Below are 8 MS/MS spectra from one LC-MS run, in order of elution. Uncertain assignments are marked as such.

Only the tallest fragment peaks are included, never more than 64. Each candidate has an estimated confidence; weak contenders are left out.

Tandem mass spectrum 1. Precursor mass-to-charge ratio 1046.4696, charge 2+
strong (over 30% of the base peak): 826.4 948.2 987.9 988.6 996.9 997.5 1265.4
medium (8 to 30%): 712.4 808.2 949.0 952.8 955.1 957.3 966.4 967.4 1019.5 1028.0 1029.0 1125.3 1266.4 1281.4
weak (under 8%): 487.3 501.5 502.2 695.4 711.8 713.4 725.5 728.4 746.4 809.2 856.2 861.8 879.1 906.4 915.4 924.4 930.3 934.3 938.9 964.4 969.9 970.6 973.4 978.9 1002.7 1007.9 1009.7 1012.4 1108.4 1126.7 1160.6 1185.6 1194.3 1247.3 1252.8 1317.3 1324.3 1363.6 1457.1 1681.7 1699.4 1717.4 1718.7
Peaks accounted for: y4 (487.3); y6 (712.4); y6 iso1 (713.4); b7-H3PO4 (728.4); b7-H2O (808.2); b7 (826.4); b8-NH3 (906.4); y8 (966.4); y8 iso1 (967.4); p-H3PO4^2 (996.9); b10-NH3 (1108.4); b10 (1125.3); b11-H2O (1194.3); y11-H2O (1247.3); y11 (1265.4); y11 iso1 (1266.4); b12-H3PO4 (1281.4)
Best hit: SRSS[Phospho]QSLPSDSS[Phospho]PQLQVK selected as M+1, 35%; or SRS[Phospho]SQSLPSDSS[Phospho]PQLQVK selected as M+1, 30%; or S[Phospho]RSSQSLPSDSS[Phospho]PQLQVK selected as M+1, 10%; or SRSSQS[Phospho]LPSDSS[Phospho]PQLQVK selected as M+1, 5%
Localization is not certain.

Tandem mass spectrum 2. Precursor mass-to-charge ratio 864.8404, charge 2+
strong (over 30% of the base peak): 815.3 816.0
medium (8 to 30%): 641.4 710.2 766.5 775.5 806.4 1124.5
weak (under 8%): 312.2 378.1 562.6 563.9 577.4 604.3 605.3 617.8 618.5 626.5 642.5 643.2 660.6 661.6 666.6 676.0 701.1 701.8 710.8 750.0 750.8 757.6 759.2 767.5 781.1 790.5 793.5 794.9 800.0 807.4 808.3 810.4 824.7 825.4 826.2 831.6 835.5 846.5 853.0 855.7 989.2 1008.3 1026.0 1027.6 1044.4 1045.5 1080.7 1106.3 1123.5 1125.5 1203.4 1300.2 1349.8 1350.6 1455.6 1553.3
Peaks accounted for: b5 (604.3); b5 iso1 (605.3); y10-H2O^2 (617.8); y5 (641.4); y5 iso1 (642.5); y6-H3PO4 or y12-H3PO4^2 (710.2); y12-H2O^2 (750.0); y6 (808.3); p-H3PO4^2 (815.3); y9 (1123.5)
Best hit: LPS[Phospho]PEPSMS[Phospho]PTMHR selected as M+2, 95%
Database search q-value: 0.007
Order taken from the database: L1-E5, P6-M8, P10-R14

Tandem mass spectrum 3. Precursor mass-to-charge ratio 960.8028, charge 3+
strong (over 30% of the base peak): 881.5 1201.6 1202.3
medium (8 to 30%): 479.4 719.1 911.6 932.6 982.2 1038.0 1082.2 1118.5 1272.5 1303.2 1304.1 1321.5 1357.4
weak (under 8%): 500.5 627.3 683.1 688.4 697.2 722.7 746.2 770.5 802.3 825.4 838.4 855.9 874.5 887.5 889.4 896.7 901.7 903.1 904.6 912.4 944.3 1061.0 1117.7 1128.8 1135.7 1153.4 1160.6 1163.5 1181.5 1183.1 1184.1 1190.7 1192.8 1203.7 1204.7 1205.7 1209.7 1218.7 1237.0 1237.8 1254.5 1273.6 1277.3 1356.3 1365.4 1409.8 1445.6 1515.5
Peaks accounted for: b6 (479.4); b16^2 (719.1); b19^2 (838.4); y8 (889.4); b24^2 (1061.0); y22^2 (1082.2); y25^2 (1201.6); y12 (1205.7); y26^2 (1237.0); y27^2 (1272.5); b29^2 (1303.2); y28^2 (1321.5)
Best hit: APAPAAPAAAEPQAEAPAAAASSEQSVAVKE and a sodium ion in place of a proton (+21.982 Da), position not fixed by the fragments, 40%

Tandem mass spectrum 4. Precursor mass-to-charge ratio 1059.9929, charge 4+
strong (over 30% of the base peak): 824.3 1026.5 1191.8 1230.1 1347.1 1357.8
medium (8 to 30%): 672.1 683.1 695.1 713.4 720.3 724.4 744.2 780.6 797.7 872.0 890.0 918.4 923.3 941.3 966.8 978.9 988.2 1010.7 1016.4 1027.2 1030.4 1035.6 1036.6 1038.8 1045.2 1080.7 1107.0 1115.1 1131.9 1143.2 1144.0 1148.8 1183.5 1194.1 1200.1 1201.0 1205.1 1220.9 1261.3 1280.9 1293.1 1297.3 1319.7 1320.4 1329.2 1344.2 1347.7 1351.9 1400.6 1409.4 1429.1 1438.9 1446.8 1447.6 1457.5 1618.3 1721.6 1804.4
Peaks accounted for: no ion series assigned
Best hit: not identified

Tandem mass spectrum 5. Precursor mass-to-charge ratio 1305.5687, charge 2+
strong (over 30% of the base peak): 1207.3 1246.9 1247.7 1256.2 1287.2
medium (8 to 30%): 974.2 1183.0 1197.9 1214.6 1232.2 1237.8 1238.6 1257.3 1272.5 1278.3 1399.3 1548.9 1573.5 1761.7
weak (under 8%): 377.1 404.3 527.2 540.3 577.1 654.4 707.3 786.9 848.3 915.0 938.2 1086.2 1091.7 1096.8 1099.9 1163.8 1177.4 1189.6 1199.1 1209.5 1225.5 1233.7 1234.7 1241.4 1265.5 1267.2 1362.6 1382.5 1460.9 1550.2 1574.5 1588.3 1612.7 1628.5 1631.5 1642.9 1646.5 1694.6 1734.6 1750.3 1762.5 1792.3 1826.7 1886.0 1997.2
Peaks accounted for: y3 (377.1); b5 (527.2); b7-H2O (707.3); y8 (848.3); b10-H3PO4 (938.2); b24-H3PO4^2 (1183.0); b24^2 (1232.2); p-H3PO4^2 (1256.2); y13 (1362.6); y15 (1573.5); y15 iso1 (1574.5); b16-NH3 (1631.5); y16-H3PO4 (1642.9); b17 (1761.7); b17 iso1 (1762.5)
Best hit: S[Phospho]SKGSPTGSS[Phospho]PNNASELSLASLTEK selected as M+1, 20%; or SSKGS[Phospho]PTGSS[Phospho]PNNASELSLASLTEK selected as M+1, 20%; or SS[Phospho]KGSPTGSS[Phospho]PNNASELSLASLTEK selected as M+1, 5%; or S[Phospho]SKGS[Phospho]PTGSSPNNASELSLASLTEK selected as M+1, 5%
Localization is not certain.

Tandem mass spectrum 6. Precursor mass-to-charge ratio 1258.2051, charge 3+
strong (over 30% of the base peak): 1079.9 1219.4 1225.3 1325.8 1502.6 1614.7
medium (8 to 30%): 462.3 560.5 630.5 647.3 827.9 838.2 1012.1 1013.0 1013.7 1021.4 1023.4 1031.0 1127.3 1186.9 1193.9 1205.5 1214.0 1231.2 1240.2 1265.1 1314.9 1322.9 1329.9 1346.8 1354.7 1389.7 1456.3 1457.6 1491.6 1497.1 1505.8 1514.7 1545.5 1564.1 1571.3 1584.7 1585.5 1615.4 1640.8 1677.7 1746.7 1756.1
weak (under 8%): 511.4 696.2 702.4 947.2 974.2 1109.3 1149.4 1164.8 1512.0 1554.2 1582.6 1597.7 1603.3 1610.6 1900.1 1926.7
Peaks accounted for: b11-H3PO4^2 (560.5); b6 (647.3); b18-H3PO4^2 (974.2); y9 or y18^2 (1012.1); b18-H2O^2 (1013.7); b10-H3PO4 or b18^2 (1023.4); b19^2 (1079.9); y10 (1127.3); b21-H2O^2 (1149.4); p-H3PO4^3 (1225.3); y11 (1240.2); b24^2 (1322.9); y24^2 (1325.8); y13 (1456.3); b28-H3PO4^2 (1497.1); b27^2 (1502.6); y27^2 (1514.7); y29-H3PO4^2 (1571.3); b30-H3PO4^2 (1582.6); y15 (1614.7); b15-H2O (1615.4); y31-H2O^2 (1746.7); y31^2 (1756.1)
Best hit: SSSDRNPPLS[Phospho]PQSSIDS[Phospho]ELSASELDEDSIGSNYK selected as M+1, 25%; or SSSDRNPPLS[Phospho]PQSS[Phospho]IDSELSASELDEDSIGSNYK selected as M+1, 20%; or SSSDRNPPLS[Phospho]PQS[Phospho]SIDSELSASELDEDSIGSNYK selected as M+1, 20%
Localization is not certain.

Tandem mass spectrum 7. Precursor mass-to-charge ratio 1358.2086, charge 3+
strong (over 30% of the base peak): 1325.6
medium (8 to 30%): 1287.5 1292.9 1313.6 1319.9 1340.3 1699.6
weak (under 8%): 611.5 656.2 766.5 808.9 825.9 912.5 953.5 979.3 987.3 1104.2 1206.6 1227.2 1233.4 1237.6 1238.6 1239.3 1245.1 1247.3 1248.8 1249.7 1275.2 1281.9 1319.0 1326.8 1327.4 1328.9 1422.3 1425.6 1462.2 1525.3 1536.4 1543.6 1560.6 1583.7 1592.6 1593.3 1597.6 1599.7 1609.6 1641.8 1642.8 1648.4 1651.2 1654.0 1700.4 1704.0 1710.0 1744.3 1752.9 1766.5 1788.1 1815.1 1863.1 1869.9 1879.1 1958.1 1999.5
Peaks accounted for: b8-H3PO4 (912.5); y23-H3PO4^2 (1227.2); b21^2 (1245.1); y12 (1287.5); b22-NH3^2 or b22-H2O^2 (1319.9); p-H3PO4^3 (1325.6); b13-H2O (1560.6); y14 (1583.7); b27^2 (1592.6); b29-H2O^2 (1699.6)
Best hit: IDEPNT[Phospho]PYHNM[Oxidation]IGDDEDAYSDS[Phospho]EGNEVMTPDILAK selected as M+1, 30%; or IDEPNTPYHN[Deamidated]M[Oxidation]IGDDEDAYS[Phospho]DS[Phospho]EGNEVMTPDILAK, 20%; or IDEPNT[Phospho]PYHNM[Oxidation]IGDDEDAYS[Phospho]DSEGNEVMTPDILAK selected as M+1, 10%

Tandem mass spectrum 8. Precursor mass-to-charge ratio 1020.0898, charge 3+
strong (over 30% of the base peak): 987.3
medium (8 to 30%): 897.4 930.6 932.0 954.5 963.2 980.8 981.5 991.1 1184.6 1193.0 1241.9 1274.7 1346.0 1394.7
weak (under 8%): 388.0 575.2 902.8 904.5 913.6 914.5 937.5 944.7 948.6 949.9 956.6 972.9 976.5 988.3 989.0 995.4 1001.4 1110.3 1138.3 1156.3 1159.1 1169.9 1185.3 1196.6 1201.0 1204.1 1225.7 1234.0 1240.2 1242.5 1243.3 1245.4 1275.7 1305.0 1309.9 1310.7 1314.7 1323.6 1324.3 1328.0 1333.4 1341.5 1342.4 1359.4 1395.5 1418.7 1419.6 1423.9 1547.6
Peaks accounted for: b6 (575.2); b9 (914.5); y24^3 (963.2); p-H3PO4^3 (987.3); y16^2 (989.0); b21-H3PO4^2 (1169.9); y20-H3PO4^2 (1193.0); b11 (1196.6); y20^2 (1241.9); y21-H3PO4^2 (1274.7); y21^2 (1323.6); b13-H3PO4 (1341.5); y23-H3PO4^2 (1346.0); y23^2 (1394.7)
Best hit: GLVAAYS[Phospho]GDS[Phospho]DNEEELVERLESEEEK selected as M+1, 70%; or GLVAAYSGDS[Phospho]DNEEELVERLES[Phospho]EEEK selected as M+1, 10%; or GLVAAYS[Phospho]GDSDNEEELVERLES[Phospho]EEEK selected as M+1, 5%
Localization is not certain.

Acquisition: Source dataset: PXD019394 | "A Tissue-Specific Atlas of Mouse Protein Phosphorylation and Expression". In terms of species, the sample is from Mus musculus. Conditions of this sample: run type: fraction series; material: testis; extract: phosphopeptides, SCX-IMAC enrichment; fraction: 5. Enzyme: trypsin. Instrument: LTQ Orbitrap; fragmentation: CID. Fragments were measured at unit resolution, so match them within 0.5 m/z.